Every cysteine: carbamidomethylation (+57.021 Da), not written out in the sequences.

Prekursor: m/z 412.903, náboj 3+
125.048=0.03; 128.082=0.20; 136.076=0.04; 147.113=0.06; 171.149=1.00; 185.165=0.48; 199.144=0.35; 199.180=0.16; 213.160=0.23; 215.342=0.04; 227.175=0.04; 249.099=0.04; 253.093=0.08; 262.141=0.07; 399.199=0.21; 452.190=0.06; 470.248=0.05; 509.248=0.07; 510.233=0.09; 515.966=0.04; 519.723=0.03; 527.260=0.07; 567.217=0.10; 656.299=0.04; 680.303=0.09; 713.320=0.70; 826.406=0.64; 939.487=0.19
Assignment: VVVLLGEQHDK
Probability: 99%
Not ruled out: none
Molecular formula: C55H93N15O17
Calculated mass: 1235.6874 Da
Intensity explained: 88%
Cleavages seen: 9 of 10
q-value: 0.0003
Order taken from the database: none
Fragment matches:
y1: 147.113
y2: 262.141
y3: 399.199
y4: 527.260
y5: 656.299
y6: 713.320
y7: 826.406
y8: 939.487
y8^2+: 470.248
b2: 199.144
y4-H2O: 509.248
y4-NH3: 510.233
a2: 171.149
internal VL-CO: 185.165
internal LL-CO: 199.180
internal VL: 213.160
internal LL: 227.175
internal HD: 253.093
internal GEQH: 452.190

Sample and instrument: Protease used: trypsin. MS2 spectra: HCD, acquired on Q Exactive HF.